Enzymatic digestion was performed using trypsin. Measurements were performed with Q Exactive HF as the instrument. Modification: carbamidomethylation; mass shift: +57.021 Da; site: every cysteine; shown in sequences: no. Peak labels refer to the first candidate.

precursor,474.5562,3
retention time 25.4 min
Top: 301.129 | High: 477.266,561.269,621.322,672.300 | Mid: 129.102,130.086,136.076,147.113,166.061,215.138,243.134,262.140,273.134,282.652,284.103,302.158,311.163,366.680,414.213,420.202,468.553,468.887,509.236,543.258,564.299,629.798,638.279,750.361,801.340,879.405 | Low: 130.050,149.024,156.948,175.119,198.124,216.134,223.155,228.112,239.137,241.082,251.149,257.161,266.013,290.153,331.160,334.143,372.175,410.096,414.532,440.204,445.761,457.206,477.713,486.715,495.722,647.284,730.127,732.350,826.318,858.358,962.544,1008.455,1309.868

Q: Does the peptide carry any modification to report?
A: No, none.

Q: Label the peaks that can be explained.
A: 147.11 y1 +K, 262.14 y2 +D, 477.27 y4 +SK, 239.14 y4++, 564.30 y5 +S, 282.65 y5++, 621.32 y6 +G, 311.16 y6++, 750.36 y7 +E, 879.41 y8 +E, 440.20 y8++, 1008.46 y9 +E, 561.27 y10++ +I, 629.80 y11++ +H, 420.20 y11+++, 301.13 b2 +YH, 414.21 b3 +I, 543.26 b4 +E, 672.30 b5 +E, 801.34 b6 +E, 858.36 b7 +G, 638.28 b11++, 129.10 y1-H2O, 130.09 y1-NH3, 302.16 y6-H2O++, 732.35 y7-H2O, 366.68 y7-H2O++, 495.72 y9-H2O++, 273.13 a2, 468.55 p-H2O+++, 198.12 internal SK-H2O, 215.14 internal IE-CO, 216.13 internal SK, 223.16 internal HI-CO, 243.13 internal IE, 251.15 internal HI, 331.16 internal SKD, 372.18 internal IEE, 509.24 internal HIEE, 136.08 imm(Y), 468.89 p-H2O+++ isotope

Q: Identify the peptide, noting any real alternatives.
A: YHIEEEGSSKDK
Confidence: 0.99